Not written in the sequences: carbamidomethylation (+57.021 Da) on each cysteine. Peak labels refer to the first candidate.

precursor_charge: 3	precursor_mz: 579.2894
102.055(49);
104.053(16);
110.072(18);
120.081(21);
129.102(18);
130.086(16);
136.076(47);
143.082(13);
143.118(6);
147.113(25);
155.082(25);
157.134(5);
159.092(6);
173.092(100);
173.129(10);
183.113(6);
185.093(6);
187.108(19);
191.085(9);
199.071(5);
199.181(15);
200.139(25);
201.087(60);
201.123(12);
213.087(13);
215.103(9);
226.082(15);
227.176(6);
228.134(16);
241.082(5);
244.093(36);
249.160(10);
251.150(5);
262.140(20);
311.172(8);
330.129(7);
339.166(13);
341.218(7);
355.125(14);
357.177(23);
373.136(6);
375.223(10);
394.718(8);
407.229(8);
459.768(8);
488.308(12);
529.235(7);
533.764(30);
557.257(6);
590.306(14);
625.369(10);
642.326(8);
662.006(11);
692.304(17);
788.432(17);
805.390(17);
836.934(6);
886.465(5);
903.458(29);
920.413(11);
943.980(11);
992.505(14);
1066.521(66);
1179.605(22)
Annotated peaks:
| m/z | ion |
|---|---|
| 147.113 | y1 |
| 262.140 | y2 |
| 375.223 | y3 |
| 488.308 | y4 |
| 625.369 | y5 |
| 788.432 | y6 |
| 394.718 | y6^2 |
| 903.458 | y7 |
| 1066.521 | y8 |
| 533.764 | y8^2 |
| 1179.605 | y9 |
| 590.306 | y9^2 |
| 201.087 | b2 |
| 330.129 | b3 |
| 557.257 | b5 |
| 129.102 | y1-H2O |
| 130.086 | y1-NH3 |
| 173.092 | a2 |
| 199.181 | int(LI-CO) |
| 200.139 | int(NL-CO) |
| 226.082 | int(EN-H2O) |
| 227.176 | int(LI) |
| 228.134 | int(NL) |
| 244.093 | int(EN) |
| 251.150 | int(HL) |
| 339.166 | int(ENL-H2O) |
| 341.218 | int(NLI) |
| 355.125 | int(EEN-H2O) |
| 357.177 | int(ENL) |
| 373.136 | int(EEN) |
| 102.055 | imm E |
| 110.072 | imm H |
| 136.076 | imm Y |
Possible sequences:
1) AEENLIYDYHLIDK: 0.99
Monoisotopic mass: 1734.8465 Da
Backbone bonds with an ion: 11 of 13
Protein: Transcobalamin-1 (TCN1, P20061)
Position in protein: 108-121
Species: Homo sapiens

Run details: The biological source of the sample is Homo sapiens. Sample details: material: saliva; clinical group: healthy; fraction: 6. Fragmentation mode: HCD.